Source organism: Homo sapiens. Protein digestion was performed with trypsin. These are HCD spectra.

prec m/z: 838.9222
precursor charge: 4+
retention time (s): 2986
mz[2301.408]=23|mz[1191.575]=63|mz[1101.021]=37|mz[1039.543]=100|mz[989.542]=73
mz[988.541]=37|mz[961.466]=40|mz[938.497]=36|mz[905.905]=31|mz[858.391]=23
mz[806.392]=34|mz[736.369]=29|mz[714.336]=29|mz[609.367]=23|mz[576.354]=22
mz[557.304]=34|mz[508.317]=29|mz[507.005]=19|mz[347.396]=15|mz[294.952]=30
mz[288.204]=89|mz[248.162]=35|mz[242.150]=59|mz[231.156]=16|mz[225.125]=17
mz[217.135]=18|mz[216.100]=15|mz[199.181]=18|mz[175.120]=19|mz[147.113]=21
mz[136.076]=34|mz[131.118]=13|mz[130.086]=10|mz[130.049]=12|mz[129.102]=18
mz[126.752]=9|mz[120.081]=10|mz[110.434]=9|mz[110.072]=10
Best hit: IQQMEAQHDKTENEQYLLLTSQNTFLTK at M+1
Certainty: probable, 90%
Modifications: none; Formula: C145H231N39O50S; Source protein: Serologically defined colon cancer antigen 8 (SDCCAG8, Q86SQ7); Protein positions: 571-598; Neutral mass: 3351.660 Da (M+1 peak)
Fragment annotation: 147.113: y1, 248.162: y2, 508.317: y4, 609.367: y5, 938.497: y8, 1039.543: y9, 242.150: b2, 905.905: b15^2+, 129.102: y1-H2O, 130.086: y1-NH3, 225.125: b2-NH3, 1191.575: b10-H2O, 216.100: SQ internal, 110.072: imm. H, 120.081: imm. F, 136.076: imm. Y